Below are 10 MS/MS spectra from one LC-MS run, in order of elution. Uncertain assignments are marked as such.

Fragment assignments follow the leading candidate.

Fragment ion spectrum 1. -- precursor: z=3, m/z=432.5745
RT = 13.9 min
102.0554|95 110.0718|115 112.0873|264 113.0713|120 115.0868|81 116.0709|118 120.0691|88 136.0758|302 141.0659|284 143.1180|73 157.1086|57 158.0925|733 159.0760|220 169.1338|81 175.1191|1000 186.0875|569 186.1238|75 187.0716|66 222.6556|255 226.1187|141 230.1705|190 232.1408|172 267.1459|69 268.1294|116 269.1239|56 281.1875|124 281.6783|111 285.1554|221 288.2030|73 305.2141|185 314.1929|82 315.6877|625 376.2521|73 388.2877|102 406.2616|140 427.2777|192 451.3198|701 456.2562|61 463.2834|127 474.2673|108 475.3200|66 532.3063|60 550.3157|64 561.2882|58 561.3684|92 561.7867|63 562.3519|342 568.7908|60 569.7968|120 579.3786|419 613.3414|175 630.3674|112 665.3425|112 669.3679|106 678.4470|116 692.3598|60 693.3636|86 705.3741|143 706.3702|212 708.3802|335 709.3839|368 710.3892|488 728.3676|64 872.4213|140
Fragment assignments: y1 175.1191, y1-NH3 158.0925, y5^2 315.6877, R-NH3 immonium 112.0873, y3^2 222.6556, y3-NH3 427.2777, tag ion 305.2141, y5-NH3 613.3414, y8-NH3 872.4213, b1 406.2616, b2 463.2834, b4 665.3425, y5 630.3674, E immonium 102.0554, y2-NH3 314.1929, y6-NH3 728.3676, b3 550.3157, internal-GEIR 456.2562, b3-H2O 532.3063, y1-H2O 157.1086
Candidate: [TMTpro]-TGSDGEIRR picked at isotope +1
Probability correct: 99%
Also possible: -
Molecular formula: C46[13C]7H92N16[15N]2O19 | Residues whose order the peaks leave open: G5-E6, I7-R8

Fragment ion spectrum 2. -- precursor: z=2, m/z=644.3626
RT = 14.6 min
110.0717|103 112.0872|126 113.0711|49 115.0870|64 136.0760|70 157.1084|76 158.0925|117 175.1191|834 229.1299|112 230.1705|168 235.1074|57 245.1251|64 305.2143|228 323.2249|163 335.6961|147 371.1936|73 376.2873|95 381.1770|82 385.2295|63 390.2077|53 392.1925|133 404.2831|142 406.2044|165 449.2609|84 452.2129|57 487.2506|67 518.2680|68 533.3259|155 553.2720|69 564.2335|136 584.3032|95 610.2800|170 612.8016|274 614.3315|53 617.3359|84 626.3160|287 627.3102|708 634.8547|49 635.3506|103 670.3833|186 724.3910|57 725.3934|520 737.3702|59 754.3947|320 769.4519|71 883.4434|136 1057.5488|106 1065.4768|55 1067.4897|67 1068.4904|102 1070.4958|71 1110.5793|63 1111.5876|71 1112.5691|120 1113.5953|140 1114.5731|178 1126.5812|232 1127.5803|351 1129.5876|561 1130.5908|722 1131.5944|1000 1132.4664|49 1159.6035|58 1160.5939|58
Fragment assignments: y1 175.1191, y6 754.3947, tag ion 305.2143, b3 670.3833, b2 533.3259, b1 404.2831, y7 883.4434, R-NH3 immonium 112.0872, y1-NH3 158.0925, parent-NH3^2 635.3506, H immonium 110.0717, a1 376.2873, b5^2 449.2609, y5 617.3359, y1-H2O 157.1084, b4 769.4519, y4 518.2680, y2-NH3 245.1251, b4^2 385.2295, y6-NH3 737.3702, y3 390.2077, parent-H2O^2 634.8547
Candidate: [TMTpro]-VEHVQQSR picked at isotope +1
Probability correct: 99%
Also possible: -
Molecular formula: C48[13C]7H92N16[15N]2O17 | Residues whose order the peaks leave open: Q6-S7

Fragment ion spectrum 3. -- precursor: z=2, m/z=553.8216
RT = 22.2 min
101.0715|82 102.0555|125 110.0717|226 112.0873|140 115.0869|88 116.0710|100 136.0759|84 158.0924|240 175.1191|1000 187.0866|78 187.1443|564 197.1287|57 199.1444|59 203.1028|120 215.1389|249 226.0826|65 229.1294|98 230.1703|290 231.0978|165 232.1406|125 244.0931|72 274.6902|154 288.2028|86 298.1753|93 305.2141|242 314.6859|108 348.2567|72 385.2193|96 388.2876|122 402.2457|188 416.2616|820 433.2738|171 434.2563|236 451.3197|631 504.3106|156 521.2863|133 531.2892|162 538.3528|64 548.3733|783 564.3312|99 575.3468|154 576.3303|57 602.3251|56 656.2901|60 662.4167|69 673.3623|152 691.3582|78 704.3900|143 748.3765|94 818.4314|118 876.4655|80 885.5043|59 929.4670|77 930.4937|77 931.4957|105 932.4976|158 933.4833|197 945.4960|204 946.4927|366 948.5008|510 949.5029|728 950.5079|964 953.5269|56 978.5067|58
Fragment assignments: y1 175.1191, tag ion 305.2141, y1-NH3 158.0924, y3 402.2457, b1 433.2738, y4 531.2892, b2 504.3106, b3 575.3468, y6 673.3623, b4 704.3900, R-NH3 immonium 112.0873, E immonium 102.0555, b5 818.4314, y3-NH3 385.2193, y2 288.2028, Q immonium 101.0715, y5 602.3251
Candidate: [TMTpro]-QAAENLR picked at isotope +1
Probability correct: 99%
Also possible: -
Molecular formula: C40[13C]7H81N13[15N]2O15 | Residues whose order the peaks leave open: none

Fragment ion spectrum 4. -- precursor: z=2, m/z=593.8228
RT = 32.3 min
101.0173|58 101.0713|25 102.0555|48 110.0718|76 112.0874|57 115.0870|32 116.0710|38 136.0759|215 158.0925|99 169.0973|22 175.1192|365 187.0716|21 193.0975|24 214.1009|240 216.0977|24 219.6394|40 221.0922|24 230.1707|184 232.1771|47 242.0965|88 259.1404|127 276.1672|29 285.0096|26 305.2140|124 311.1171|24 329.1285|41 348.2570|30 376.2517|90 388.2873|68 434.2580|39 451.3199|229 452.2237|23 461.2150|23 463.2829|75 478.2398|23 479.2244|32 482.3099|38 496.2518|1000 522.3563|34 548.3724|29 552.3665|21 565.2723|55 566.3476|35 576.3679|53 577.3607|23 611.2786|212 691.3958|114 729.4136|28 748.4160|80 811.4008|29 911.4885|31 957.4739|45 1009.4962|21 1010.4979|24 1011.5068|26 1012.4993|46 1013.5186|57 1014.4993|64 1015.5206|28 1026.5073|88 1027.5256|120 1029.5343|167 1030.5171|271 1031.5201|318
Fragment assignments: y4 496.2518, y1 175.1192, Y immonium 136.0759, y5 611.2786, y2-NH3 259.1404, tag ion 305.2140, b4 691.3958, y1-NH3 158.0925, b1 376.2517, b5 748.4160, b2 463.2829, R-NH3 immonium 112.0874, b3 576.3679, y4-NH3 479.2244, b6 911.4885, a1 348.2570, y7 811.4008, a3 548.3724, y2 276.1672, internal-GY 221.0922, internal-GY-CO 193.0975, y4-H2O 478.2398
Candidate: [TMTpro]-ASLN[Deamidated]GYTR
Probability correct: 99%
Also possible: -
Molecular formula: C45[13C]7H84N12[15N]2O17 | Residues whose order the peaks leave open: none

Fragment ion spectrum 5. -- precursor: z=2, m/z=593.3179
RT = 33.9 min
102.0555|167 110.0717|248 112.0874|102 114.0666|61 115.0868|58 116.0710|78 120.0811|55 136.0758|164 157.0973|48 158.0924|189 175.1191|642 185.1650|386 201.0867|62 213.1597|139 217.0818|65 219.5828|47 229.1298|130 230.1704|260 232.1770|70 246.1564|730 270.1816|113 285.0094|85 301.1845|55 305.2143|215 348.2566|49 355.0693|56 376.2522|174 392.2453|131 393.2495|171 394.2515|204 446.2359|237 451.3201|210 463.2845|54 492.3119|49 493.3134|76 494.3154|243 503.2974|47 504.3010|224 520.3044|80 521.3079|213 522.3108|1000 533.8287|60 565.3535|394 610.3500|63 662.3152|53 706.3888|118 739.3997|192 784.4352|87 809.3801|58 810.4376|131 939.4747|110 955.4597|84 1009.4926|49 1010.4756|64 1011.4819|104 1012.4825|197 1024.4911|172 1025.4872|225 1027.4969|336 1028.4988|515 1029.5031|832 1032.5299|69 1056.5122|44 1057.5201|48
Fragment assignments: y2 246.1564, y1 175.1191, y4 446.2359, tag ion 305.2143, b4 739.3997, y1-NH3 158.0924, b1 376.2522, E immonium 102.0555, b5 810.4376, y2-NH3 229.1298, b6 939.4747, R-NH3 immonium 112.0874, b3 610.3500, y7 809.3801, F immonium 120.0811, y6 662.3152, a1 348.2566
Candidate: [TMTpro]-AFSEAEAR picked at isotope +1
Probability correct: 99%
Also possible: -
Molecular formula: C45[13C]7H82N12[15N]2O17 | Residues whose order the peaks leave open: none

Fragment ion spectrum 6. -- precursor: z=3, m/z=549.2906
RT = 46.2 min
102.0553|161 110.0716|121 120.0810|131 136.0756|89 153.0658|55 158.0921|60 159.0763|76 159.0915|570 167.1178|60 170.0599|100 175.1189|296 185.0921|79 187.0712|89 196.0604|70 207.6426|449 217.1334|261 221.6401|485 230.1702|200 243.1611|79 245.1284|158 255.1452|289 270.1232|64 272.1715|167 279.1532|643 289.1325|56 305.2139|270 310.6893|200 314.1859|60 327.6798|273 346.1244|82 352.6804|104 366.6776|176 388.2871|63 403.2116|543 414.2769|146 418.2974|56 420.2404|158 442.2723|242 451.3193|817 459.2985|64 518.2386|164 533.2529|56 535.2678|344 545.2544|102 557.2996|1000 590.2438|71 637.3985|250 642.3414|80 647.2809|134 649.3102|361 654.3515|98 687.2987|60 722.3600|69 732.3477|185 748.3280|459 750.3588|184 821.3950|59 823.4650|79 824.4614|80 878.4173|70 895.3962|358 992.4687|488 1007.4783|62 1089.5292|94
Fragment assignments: y1 451.3193, W immonium 159.0915, b3 649.3102, b2 535.2678, tag ion 305.2139, y2 637.3985, y2-NH3^2 310.6893, b4-H2O 732.3477, b4 750.3588, E immonium 102.0553, b1 420.2404, y4 isotope 824.4614, y4 823.4650, b6 878.4173, a4 722.3600, b5 821.3950
Candidate: [TMTpro]-DDNTAGEWK[TMTpro] picked at isotope +2
Probability correct: 99%
Also possible: -
Molecular formula: C59[13C]14H112N14[15N]4O24 | Residues whose order the peaks leave open: none

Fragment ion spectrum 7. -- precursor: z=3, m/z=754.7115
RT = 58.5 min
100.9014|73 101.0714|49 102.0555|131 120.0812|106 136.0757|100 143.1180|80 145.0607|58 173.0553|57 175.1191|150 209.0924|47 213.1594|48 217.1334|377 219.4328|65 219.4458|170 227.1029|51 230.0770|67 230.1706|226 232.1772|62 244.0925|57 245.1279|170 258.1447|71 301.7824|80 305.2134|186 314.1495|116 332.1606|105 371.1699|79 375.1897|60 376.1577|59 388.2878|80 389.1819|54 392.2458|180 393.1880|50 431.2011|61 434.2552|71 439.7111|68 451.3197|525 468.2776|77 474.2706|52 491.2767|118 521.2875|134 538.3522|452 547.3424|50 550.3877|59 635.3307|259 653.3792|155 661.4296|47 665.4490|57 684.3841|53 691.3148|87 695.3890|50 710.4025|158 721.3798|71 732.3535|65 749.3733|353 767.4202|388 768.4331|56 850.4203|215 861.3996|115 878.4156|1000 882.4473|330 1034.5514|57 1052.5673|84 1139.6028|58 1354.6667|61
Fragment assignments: b5 878.4156, y1 451.3197, y2 538.3522, y5 767.4202, internal-PF-CO 217.1334, b4 749.3733, y6 882.4473, b3 635.3307, a5 850.4203, tag ion 305.2134, b1 392.2458, internal-PF 245.1279, y4 710.4025, y3 653.3792, b2 521.2875, E immonium 102.0555, internal-PFS-H2O 314.1495, F immonium 120.0812, internal-PFS 332.1606, internal-SGL 258.1447, a4 721.3798, internal-DGG 230.0770, b4-NH3 732.3535, internal-SG 145.0607, y8-H2O 1034.5514, internal-DG 173.0553, internal-EN 244.0925, internal-PFSG 389.1819, internal-EP 227.1029, internal-EP-H2O 209.0924
Candidate: [TMTpro]-SENNEPFSGLDGGDSK[TMTpro] picked at isotope +1
Probability correct: 99%
Also possible: -
Molecular formula: C83[13C]14H151N21[15N]4O36 | Residues whose order the peaks leave open: P6-L10

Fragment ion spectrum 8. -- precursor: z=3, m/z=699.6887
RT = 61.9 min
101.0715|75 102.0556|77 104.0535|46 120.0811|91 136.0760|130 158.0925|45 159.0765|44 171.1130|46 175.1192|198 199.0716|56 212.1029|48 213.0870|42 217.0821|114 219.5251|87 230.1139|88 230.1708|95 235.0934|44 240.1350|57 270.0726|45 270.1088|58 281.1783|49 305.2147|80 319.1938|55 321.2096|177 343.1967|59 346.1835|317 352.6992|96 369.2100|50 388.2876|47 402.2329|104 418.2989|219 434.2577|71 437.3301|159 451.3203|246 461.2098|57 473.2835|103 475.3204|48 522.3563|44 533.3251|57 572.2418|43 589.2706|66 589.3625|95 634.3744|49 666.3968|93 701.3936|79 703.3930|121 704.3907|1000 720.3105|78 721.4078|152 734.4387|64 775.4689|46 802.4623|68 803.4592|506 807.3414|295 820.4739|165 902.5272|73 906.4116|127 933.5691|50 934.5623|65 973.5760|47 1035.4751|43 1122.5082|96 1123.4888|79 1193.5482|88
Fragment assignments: b4 704.3907, b5 803.4592, y3 346.1835, y7 807.3414, b1 418.2989, y1 175.1192, y8 906.4116, internal-SE 217.0821, b3 589.3625, tag ion 305.2147, y6 720.3105, E immonium 102.0556, Q immonium 101.0715, b6 902.5272, y5 589.2706, y4 461.2098, internal-SE-H2O 199.0716, b2 475.3204, a5 775.4689, internal-VA 171.1130, M immonium 104.0535, y1-NH3 158.0925, internal-AS 159.0765, y5-NH3 572.2418
Candidate: [TMTpro]-LGNDVVASEVSMQDGNR picked at isotope +2
Probability correct: 99%
Also possible: -
Molecular formula: C79[13C]7H144N24[15N]2O32S | Residues whose order the peaks leave open: A7-E9, G15-N16

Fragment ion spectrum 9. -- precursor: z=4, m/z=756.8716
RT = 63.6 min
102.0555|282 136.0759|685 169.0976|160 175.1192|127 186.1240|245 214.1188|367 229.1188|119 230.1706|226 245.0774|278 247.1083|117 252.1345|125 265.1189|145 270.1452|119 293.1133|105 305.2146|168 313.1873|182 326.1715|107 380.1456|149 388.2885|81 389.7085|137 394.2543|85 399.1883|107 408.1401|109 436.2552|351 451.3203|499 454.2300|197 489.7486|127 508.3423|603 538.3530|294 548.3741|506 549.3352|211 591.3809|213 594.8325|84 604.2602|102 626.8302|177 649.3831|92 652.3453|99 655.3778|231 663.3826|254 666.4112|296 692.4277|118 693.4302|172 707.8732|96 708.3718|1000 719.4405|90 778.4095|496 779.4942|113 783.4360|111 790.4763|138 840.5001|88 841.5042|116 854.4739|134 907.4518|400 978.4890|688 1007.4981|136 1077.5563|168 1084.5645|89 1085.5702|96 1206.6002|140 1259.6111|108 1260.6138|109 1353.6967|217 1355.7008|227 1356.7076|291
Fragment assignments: b6 978.4890, Y immonium 136.0759, y2 508.3423, y1 451.3203, b4 778.4095, b5 907.4518, b1 436.2552, E immonium 102.0555, b3 663.3826, y3 655.3778, y3-CH4SO 591.3809, b2 549.3352, y9^2 626.8302, tag ion 305.2146, b7 1077.5563, b8 1206.6002, y5-CH4SO 790.4763, y5 854.4739, internal-PAT-H2O 252.1345, internal-PAT 270.1452, y4 783.4360, internal-YED 408.1401, internal-PATE 399.1883, y7 isotope 1085.5702, y4-CH4SO 719.4405, y7 1084.5645, y9-CH4SO^2 594.8325
Candidate: [TMTpro]-MLNDEAVEYEDGVPATEAQM[Oxidation]GK[TMTpro] picked at isotope +3
Probability correct: 50%
Also possible: [TMTpro]-MLNDEAVEYEDGTPATEAQM[Oxidation]GK[TMTpro] picked at isotope +1 45%

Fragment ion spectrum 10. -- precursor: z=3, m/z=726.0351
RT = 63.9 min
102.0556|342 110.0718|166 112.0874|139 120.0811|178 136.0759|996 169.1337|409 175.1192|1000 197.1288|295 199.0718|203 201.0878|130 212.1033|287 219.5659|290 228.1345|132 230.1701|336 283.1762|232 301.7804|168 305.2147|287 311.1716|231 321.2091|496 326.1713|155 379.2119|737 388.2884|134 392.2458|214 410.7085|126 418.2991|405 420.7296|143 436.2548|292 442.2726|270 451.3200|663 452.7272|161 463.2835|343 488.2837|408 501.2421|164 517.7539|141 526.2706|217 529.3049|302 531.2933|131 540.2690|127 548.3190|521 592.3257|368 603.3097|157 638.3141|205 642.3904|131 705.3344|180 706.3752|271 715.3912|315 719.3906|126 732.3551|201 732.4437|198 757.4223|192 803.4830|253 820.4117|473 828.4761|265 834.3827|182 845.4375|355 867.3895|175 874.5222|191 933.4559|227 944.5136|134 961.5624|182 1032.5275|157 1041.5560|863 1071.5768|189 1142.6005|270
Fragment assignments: y1 175.1192, y9 1041.5560, b4^2 379.2119, y4 488.2837, y7 845.4375, E immonium 102.0556, b2 529.3049, tag ion 305.2147, b1 442.2726, y10 1142.6005, y6 732.3551, b4 757.4223, H immonium 110.0718, b5^2 452.7272, y5 603.3097, R-NH3 immonium 112.0874, y8 944.5136, b3 642.3904
Candidate: [TMTpro]-HSIDM[Oxidation]ETPVLEDALER picked at isotope +1
Probability correct: 99%
Also possible: -
Molecular formula: C86[13C]7H152N22[15N]2O33S | Residues whose order the peaks leave open: A13-E15

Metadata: The sample derives from Arabidopsis thaliana. Sample conditions: material: seedlings; medium: MS solid medium. The enzyme used for digestion was trypsin. The peptide ions were fragmented by HCD; the mass spectrometer was Q Exactive HF.